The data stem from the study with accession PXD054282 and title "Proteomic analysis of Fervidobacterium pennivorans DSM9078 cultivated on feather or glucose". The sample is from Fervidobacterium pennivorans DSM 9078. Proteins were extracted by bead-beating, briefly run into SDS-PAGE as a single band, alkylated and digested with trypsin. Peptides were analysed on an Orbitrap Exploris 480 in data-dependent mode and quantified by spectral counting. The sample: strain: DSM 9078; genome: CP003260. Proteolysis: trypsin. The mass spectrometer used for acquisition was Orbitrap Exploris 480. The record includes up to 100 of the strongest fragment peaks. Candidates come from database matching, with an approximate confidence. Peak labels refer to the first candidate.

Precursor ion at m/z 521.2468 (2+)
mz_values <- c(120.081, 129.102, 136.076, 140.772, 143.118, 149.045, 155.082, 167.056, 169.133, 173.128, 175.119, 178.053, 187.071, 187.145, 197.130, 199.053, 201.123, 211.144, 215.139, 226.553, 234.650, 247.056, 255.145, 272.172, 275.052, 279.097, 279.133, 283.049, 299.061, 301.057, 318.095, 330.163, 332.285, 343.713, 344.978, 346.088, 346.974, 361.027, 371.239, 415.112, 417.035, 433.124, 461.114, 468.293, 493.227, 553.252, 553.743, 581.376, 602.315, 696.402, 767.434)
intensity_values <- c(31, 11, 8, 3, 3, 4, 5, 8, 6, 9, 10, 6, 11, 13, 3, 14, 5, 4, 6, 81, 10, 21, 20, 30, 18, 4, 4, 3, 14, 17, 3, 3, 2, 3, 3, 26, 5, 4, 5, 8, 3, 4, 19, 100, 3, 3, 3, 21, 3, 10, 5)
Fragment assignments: 175.119 -> y1 | 272.172 -> y2 | 371.239 -> y3 | 468.293 -> y4 | 234.650 -> y4^2 | 581.376 -> y5 | 696.402 -> y6 | 767.434 -> y7 | 275.052 -> b2 | 346.088 -> b3 | 461.114 -> b4 | 255.145 -> y2-NH3 | 247.056 -> a2 | 318.095 -> a3 | 433.124 -> a4 | 169.133 -> internal PV-CO | 187.071 -> internal AD | 197.130 -> internal PV | 211.144 -> internal LP
Best candidate: C[Pyro-carbamidomethyl]MADLPVPR (confidence 75%)